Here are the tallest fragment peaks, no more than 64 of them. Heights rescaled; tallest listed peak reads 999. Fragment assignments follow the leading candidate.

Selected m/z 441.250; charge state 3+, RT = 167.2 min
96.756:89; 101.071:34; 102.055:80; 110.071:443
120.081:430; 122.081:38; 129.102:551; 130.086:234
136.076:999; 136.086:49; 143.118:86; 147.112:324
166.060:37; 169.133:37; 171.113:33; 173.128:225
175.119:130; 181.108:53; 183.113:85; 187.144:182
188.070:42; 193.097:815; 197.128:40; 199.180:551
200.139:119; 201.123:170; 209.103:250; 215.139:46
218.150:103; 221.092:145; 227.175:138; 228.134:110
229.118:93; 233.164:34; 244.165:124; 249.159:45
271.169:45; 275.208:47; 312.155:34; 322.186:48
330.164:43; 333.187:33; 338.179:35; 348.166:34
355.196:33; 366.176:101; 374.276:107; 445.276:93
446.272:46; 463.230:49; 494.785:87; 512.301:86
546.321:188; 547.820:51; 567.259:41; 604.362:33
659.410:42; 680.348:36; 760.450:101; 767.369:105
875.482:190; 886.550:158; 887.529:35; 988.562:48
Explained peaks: {"y1": 147.112, "y2": 275.208, "y3": 374.276, "y5": 546.321, "y6": 659.410, "y7": 760.450, "y8": 875.482, "y9": 988.562, "y9++": 494.785, "b2": 221.092, "y1-H2O": 129.102, "y1-NH3": 130.086, "a2": 193.097, "LDT-H2O internal": 312.155, "LDT internal": 330.164, "Y immonium": 136.076}
Proposed peptide: GYILDTLGDVKK [0.99]
Modifications: none; Calculated mass: 1320.7289 Da; Share of listed intensity explained: 44%; Bond coverage: 9 of 11; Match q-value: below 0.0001; Precursor neutral mass: 1320.728 Da; Order taken from the database: G1-Y2, G8-D9

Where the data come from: The sample is from Trichoplax sp. H2. Proteins were proteolysed with trypsin. Acquired on Q Exactive with HCD.